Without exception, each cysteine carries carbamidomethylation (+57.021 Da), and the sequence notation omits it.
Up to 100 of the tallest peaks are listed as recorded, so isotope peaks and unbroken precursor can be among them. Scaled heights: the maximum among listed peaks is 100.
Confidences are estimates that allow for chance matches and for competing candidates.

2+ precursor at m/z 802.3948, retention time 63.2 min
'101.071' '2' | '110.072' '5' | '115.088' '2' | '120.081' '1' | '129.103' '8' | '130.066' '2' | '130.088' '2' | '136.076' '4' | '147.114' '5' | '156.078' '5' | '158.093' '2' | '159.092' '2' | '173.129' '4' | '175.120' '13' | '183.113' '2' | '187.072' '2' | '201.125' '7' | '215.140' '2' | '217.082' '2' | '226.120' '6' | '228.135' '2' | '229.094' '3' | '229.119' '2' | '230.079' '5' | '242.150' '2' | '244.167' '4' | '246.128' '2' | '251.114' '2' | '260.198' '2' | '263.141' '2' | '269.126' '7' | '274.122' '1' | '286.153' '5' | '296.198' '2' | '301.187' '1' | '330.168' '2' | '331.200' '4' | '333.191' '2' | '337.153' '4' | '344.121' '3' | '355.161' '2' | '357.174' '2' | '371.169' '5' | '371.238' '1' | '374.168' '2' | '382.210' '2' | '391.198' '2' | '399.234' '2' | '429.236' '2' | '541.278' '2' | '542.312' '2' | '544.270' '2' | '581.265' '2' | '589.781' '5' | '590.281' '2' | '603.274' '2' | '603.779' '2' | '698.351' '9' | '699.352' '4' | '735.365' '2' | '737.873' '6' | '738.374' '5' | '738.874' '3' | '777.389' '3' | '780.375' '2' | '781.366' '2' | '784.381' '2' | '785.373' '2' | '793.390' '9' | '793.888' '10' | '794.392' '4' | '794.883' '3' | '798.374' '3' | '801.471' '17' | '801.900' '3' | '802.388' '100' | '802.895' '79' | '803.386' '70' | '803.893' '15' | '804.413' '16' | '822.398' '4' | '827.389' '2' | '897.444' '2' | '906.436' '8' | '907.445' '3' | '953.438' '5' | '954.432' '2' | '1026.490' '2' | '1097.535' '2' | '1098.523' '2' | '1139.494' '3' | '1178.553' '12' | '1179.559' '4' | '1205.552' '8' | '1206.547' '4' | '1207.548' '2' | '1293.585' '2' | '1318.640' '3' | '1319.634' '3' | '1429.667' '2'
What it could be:
1) ERLPSDEWTVSER (prob. 0.99)
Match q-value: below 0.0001
Source protein: Branched-chain-amino-acid aminotransferase (BAT21, A0A1D8PH42)
Taxon: Candida albicans
Observed mass: 1602.775 Da
Residues whose order the peaks leave open: P4-D6, W8-V10, S11-E12
Ion assignments: y1 175.120, y3 391.198, y6 777.389, y7 906.436, y10 1205.552, y10++ 603.274, y11 1318.640, y12++ 737.873, b2 286.153, b3 399.234, b6 698.351, b7 827.389, b12 1429.667, y1-NH3 158.093, y3-NH3 374.168, b2-NH3 269.126, b3-NH3 382.210, a3 371.238, prec-H2O++ 793.390, prec-NH3++ 793.888, prec++ 802.388, immonium W 159.092, y10++ 13C 603.779, b6 13C 699.352, y12++ 13C 738.374, y12++ 13C2 738.874, prec-NH3++ 13C 794.392, prec++ 13C 802.895, y7 13C 907.445, y10 13C 1206.547, y10 13C2 1207.548, y11 13C 1319.634

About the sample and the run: Organism(s): Candida albicans. Sample conditions: material: isolated mitochondria; extract: FASP trypsin digest. The proteins were cleaved with trypsin. MS instrument: LTQ Orbitrap Elite | fragmentation: HCD.